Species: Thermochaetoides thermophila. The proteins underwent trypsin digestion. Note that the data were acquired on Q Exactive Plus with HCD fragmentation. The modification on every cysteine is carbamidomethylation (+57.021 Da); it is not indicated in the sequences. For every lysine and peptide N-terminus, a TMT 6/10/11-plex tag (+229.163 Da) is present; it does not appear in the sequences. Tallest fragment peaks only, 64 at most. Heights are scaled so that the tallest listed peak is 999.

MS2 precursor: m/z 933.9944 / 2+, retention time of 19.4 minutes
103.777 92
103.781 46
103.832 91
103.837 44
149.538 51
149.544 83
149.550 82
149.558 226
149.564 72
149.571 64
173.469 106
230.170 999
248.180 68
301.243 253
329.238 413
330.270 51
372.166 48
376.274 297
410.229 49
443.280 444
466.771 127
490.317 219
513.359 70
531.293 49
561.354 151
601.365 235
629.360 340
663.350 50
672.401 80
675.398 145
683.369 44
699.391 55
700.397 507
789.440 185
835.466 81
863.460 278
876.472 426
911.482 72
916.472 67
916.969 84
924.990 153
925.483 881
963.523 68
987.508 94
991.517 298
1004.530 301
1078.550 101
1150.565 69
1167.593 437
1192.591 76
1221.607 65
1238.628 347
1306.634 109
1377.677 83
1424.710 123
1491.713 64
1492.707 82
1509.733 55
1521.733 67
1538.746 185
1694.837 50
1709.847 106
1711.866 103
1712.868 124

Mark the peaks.
* 376.274 = y1
* 490.317 = y2
* 561.354 = y3
* 675.398 = y4
* 789.440 = y5
* 876.472 = y6
* 1004.530 = y7
* 1167.593 = y8
* 1238.628 = y9
* 1424.710 = y10
* 1538.746 = y11
* 329.238 = b1
* 443.280 = b2
* 629.360 = b3
* 700.397 = b4
* 863.460 = b5
* 991.517 = b6
* 1078.550 = b7
* 1192.591 = b8
* 1306.634 = b9
* 1377.677 = b10
* 1491.713 = b11
* 987.508 = y7-NH3
* 1150.565 = y8-NH3
* 1221.607 = y9-NH3
* 1521.733 = y11-NH3
* 683.369 = b4-NH3
* 301.243 = a1
* 601.365 = a3
* 672.401 = a4
* 835.466 = a5
* 963.523 = a6
* 924.990 = precursor-H2O++
* 925.483 = precursor-NH3++
* 372.166 = NWA internal
* 230.170 = cleaved tag
* 1492.707 = b11 isotope

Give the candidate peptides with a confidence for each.
VNWAYQSNNANK [99%]